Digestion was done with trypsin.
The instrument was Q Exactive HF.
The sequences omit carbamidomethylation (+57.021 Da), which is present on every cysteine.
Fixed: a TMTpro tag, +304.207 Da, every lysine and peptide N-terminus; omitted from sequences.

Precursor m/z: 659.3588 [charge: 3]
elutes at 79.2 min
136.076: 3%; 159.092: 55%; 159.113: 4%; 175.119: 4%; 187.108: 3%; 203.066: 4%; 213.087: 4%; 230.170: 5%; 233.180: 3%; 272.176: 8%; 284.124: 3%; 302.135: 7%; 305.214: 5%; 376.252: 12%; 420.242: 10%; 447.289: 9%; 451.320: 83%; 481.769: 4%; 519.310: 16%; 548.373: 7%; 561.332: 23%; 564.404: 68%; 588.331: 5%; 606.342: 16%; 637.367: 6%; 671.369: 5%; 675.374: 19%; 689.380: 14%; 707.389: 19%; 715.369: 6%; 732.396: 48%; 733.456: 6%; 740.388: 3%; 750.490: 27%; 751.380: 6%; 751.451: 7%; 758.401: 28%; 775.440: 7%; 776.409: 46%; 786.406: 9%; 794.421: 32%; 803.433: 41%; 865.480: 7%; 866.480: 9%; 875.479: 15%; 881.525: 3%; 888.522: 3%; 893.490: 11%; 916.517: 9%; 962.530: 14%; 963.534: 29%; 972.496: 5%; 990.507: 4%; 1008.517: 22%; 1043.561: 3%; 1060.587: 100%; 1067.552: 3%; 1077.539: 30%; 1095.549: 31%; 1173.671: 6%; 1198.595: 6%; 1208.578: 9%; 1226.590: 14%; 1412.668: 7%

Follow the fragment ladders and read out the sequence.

Precursor m/z = 659.3588, charge = 3+, neutral mass = 1975.055 Da.

From a start of water plus a proton (19.018), the y ions read from the C-terminal end:
y1 451.320: +432.302 = K(+304.21)
y2 564.404: +113.084 = L/I
y3 750.490: +186.086 = W
y4 881.525: +131.035 = M
Gap between the last y ion and the whole peptide (MH+): 1094.54 = residues not identified by this step

Stepping through the b ions from the N-terminus, beginning from a proton (1.007):
b1 420.242: +419.235 = D with the terminal +304.21
b2 519.310: +99.068 = V
b3 606.342: +87.032 = S
b4 707.389: +101.047 = T
b5 794.421: +87.032 = S
b6 893.490: +99.069 = V
b7 1008.517: +115.027 = D
b8 1095.549: +87.032 = S
b9 1226.590: +131.041 = M
b10 1412.668: +186.078 = W
MH+ minus water minus the last b ion: 545.38 = a gap (could be K(+304.21) + L/I, in either order)

The sequence assigned to this spectrum is DVSTSVDSMWIK, and its computed mass is 1975.058 Da. The masses do not tell L from I, so that choice is not read from the ladders.

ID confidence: confident, 99%
Marked peaks: 451.32 is y1, 564.40 is y2, 159.09 is imm. W, 776.41 is b5-18, 794.42 is b5, 1095.55 is b8, 1077.54 is b8-18, 750.49 is y3, 1008.52 is b7, 707.39 is b4, 606.34 is b3, 519.31 is b2, 875.48 is b6-18, 689.38 is b4-18, 1226.59 is b9, 893.49 is b6, 420.24 is b1, 1208.58 is b9-18, 1412.67 is b10, 302.14 is int. SVD, 733.46 is y3-17, 1198.60 is a9, 588.33 is b3-18, 305.21 is whole tag, 203.07 is int. DS, 990.51 is b7-18, 159.11 is int. VS-28, 284.12 is int. SVD-18, 187.11 is int. VS, 881.53 is y4, 1067.55 is a8
Another precursor seems to contribute: AANNGALPPDLSYIVR (3+), giving 175.12 is y1, 447.29 is b2, 561.33 is b3, 637.37 is y5, 675.37 is b4, 732.40 is b5, 803.43 is b6, 865.48 is y7, 916.52 is b7, 962.53 is y8